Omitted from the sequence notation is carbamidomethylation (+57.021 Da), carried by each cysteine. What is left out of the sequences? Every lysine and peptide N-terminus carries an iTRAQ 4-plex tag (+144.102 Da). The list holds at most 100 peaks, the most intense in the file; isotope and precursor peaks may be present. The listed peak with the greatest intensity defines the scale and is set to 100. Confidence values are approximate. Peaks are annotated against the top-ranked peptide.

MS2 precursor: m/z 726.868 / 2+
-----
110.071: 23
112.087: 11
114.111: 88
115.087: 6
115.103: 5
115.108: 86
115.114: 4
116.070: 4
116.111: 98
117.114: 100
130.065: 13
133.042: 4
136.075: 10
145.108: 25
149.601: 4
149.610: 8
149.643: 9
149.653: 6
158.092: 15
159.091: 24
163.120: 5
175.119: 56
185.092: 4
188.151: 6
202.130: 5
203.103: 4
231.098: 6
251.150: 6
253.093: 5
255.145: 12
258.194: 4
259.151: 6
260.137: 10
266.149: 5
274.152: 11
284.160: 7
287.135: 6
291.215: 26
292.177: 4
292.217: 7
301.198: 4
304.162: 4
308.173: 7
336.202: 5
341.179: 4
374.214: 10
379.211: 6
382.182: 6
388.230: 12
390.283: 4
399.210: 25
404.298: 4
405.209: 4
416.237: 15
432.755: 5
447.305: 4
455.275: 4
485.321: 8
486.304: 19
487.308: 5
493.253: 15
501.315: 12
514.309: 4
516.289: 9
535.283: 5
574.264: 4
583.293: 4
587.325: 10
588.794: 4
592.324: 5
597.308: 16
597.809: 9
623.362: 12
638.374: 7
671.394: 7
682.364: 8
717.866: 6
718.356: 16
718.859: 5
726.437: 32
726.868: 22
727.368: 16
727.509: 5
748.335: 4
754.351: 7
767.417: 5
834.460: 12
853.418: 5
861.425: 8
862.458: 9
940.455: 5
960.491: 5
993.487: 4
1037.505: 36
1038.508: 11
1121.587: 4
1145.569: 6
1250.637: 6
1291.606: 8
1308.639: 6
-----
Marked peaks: y1 +R 175.119, y2 +E 304.162, y3 +T 405.209, y5 +YW 754.351, y6 +V 853.418, y7 +S 940.455, y8 +P 1037.505, y9++ +R 597.308, b1 +D 260.137, b2 +R 416.237, b6 862.458, y1-NH3 158.092, y2-NH3 287.135, y4-NH3 574.264, y9-NH3++ 588.794, b2-NH3 399.210, b4-NH3 583.293, b5-NH3 682.364, a6 834.460, precursor-H2O++ 717.866, precursor-NH3++ 718.356, precursor++ 726.868, internal PSV-H2O 266.149, internal PSV 284.160, R-NH3 immonium 112.087, Y immonium 136.075, W immonium 159.091, cleaved tag 145.108, reporter 114.111, reporter 115.103, reporter 115.108, reporter 115.114, reporter 116.111, reporter 117.114, y9++ M+1 597.809, precursor-NH3++ M+1 718.859, precursor++ M+1 727.368, y8 M+1 1038.508
Candidate sequences:
#1 DRPSVYWTER | almost certain
PTMs: only the fixed ones
Theoretical neutral mass: 1451.7279 Da
Intensity explained: 62%
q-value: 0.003
Order not fixed by the main ion series: none

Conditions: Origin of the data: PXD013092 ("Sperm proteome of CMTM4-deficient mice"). The biological material was derived from Mus musculus. Experimental condition: material: sperm; itraq mix: Cmtm4 knockout and wild type. Protein cleavage by trypsin. Acquisition was done on Q Exactive.